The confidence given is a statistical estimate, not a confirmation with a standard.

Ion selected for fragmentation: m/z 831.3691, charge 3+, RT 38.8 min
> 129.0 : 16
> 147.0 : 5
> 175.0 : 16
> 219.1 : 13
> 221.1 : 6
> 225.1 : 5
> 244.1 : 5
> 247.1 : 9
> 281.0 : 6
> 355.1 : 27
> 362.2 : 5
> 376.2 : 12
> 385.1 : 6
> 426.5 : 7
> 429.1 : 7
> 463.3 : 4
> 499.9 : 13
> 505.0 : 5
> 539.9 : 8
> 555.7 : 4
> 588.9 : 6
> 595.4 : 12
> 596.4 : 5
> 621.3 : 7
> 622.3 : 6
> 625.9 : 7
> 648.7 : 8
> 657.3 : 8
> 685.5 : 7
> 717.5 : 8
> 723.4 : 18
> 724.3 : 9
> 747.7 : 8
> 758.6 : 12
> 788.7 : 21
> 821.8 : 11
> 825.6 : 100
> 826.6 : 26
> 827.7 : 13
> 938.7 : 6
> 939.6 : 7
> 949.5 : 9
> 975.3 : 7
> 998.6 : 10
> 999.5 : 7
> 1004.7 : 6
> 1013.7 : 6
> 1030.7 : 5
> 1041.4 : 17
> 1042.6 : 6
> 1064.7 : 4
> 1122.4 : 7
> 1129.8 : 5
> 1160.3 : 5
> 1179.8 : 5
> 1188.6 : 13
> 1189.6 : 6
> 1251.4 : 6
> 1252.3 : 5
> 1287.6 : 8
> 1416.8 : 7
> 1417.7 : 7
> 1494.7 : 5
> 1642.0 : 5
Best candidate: ESQSEREEFENEFKQQYER
ID confidence: 99%
Mods: none
Precursor mass error: -1.3 ppm
Share of listed intensity explained: 45%
Cleavages seen: 11 of 18
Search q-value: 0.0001
Protein: Serine/threonine-protein kinase MRCK alpha (Cdc42bpa, Q3UU96)
Taxon: Mus musculus
Residues the ladder does not order: S2-R6, N11-E12, Y17-E18
Marked peaks: 175.0 -> y1, 595.4 -> y4, 723.4 -> y5, 362.2 -> y5++, 426.5 -> y6++, 998.6 -> y7, 499.9 -> y7++, 621.3 -> y9++, 788.7 -> y18+++, 717.5 -> b6, 975.3 -> b8, 1122.4 -> b9, 1494.7 -> b12, 747.7 -> b12++, 821.8 -> b13++, 949.5 -> b15++, 1013.7 -> b16++, 825.6 -> parent-H2O+++, 596.4 -> y4 M+1, 724.3 -> y5 M+1, 999.5 -> y7 M+1

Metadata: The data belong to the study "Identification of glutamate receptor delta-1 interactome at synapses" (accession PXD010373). The sample was sourced from Mus musculus. The study maps proteins that bind the glutamate receptor delta-1 (GluD1) at developing synapses, to explain how it organises inhibitory synapses. GluD1 was immunoprecipitated from synaptic membrane fractions of postnatal day 15 mouse brains in three independent replicates, each compared with a control pull-down using total rabbit IgG. The enzyme used for digestion was trypsin. Measured on Orbitrap Fusion Lumos (HCD). The fragment scans are low resolution (about ±0.5 m/z).